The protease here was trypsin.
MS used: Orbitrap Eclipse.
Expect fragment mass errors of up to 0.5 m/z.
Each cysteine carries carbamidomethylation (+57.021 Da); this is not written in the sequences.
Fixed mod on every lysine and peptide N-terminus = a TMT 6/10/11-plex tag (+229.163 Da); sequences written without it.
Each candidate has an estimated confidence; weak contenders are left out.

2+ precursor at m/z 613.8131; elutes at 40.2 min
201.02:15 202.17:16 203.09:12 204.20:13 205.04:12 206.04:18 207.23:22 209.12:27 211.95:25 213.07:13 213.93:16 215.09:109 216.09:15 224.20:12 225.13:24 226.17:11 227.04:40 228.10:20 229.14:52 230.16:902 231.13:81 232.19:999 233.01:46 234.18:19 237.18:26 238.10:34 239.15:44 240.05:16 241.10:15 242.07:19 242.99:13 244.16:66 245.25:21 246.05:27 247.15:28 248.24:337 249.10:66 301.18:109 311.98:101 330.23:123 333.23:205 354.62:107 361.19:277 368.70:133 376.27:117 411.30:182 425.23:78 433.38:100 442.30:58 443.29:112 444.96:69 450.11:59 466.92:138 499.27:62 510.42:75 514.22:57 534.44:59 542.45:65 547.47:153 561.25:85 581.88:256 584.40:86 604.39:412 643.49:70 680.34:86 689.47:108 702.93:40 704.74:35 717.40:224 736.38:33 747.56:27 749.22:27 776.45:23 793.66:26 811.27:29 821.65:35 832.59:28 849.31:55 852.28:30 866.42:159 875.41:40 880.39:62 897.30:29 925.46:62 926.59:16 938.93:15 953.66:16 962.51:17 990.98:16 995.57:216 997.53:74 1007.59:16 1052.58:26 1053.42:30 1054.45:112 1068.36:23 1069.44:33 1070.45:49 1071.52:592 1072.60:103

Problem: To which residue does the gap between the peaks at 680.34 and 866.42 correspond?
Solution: The step is 186.08; tryptophan (W) has residue mass 186.08 and matches it.

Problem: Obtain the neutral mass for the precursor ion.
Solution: Computed: 1225.612 Da. Method: (m/z − 1.00728) × 2.

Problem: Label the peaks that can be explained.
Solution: 232.19 = y2, 680.34 = y6, 866.42 = y7, 361.19 = b1, 547.47 = b2, 604.39 = b3, 717.40 = b4, 995.57 = b6, 1052.58 = b7, 215.09 = y2-NH3, 330.23 = y3-NH3, 333.23 = a1, 689.47 = a4

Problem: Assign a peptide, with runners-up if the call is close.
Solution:
#1 MWGLYDGR, very high